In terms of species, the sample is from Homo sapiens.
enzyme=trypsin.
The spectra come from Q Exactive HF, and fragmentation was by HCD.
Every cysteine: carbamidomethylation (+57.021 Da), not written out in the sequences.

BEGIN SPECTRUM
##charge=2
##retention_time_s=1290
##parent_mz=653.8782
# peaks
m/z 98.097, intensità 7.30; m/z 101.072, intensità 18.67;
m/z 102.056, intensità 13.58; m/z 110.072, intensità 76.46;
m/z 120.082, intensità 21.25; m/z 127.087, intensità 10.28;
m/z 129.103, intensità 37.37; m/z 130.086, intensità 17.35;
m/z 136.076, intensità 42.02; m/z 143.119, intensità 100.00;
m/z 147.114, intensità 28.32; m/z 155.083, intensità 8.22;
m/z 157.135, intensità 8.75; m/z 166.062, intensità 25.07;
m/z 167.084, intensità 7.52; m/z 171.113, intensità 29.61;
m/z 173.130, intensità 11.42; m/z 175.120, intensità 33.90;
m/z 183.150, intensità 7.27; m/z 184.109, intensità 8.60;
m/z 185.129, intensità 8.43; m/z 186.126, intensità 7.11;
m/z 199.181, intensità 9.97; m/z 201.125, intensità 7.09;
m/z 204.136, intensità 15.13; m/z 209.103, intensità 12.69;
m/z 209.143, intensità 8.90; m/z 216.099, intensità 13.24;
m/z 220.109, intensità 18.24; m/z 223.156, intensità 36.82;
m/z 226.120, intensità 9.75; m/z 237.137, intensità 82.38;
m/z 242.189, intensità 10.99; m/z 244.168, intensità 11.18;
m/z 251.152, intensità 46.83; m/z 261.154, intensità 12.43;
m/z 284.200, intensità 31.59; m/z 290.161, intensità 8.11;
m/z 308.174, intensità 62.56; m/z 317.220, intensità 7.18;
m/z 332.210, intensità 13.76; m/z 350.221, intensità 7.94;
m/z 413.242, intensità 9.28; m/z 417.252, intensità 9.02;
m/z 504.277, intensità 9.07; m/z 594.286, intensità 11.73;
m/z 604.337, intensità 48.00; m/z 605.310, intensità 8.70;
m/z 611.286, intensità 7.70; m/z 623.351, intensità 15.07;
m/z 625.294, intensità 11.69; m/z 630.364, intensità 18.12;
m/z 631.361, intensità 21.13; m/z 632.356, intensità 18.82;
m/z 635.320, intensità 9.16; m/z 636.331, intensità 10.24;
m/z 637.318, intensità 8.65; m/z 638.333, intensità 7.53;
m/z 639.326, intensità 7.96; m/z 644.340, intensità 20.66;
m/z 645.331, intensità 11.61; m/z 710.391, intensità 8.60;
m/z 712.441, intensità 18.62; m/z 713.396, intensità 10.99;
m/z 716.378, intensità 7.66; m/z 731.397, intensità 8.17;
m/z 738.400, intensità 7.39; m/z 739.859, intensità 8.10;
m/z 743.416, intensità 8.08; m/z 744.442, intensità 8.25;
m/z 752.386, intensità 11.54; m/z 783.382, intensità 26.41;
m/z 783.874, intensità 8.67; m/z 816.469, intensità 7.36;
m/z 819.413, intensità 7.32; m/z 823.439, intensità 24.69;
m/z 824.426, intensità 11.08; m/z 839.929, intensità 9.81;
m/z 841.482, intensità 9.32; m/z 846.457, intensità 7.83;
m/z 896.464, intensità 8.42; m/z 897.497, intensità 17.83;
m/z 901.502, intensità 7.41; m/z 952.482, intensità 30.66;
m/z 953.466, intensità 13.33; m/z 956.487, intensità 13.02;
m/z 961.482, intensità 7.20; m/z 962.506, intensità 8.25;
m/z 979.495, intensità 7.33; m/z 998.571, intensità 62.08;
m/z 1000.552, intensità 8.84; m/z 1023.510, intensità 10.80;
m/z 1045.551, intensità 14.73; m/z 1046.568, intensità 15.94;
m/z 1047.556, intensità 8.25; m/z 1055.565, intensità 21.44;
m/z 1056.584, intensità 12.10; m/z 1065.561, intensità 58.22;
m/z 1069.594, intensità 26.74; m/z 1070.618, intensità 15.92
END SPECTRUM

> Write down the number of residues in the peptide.
Its length is 11 residues.

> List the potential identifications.
VK[+14.0157]LEAEIATYR
Assignment confidence: good, 90%
Next best: VHAPGLNLSGVGGK via the M+1 peak (speculative, 5%)
The fragments do not clearly separate these candidates.

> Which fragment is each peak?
{"175.120": "y1 +R", "623.351": "y5", "752.386": "y6 +E", "823.439": "y7 +A", "952.482": "y8 +E", "1065.561": "y9 +L", "604.337": "y10 2+ +K[+14.0157]", "242.189": "b2 +VK[+14.0157]", "1047.556": "y9-H2O", "102.056": "imm. E", "136.076": "imm. Y"}

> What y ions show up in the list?
y1, y5, y6, y7, y8, y9 and y10.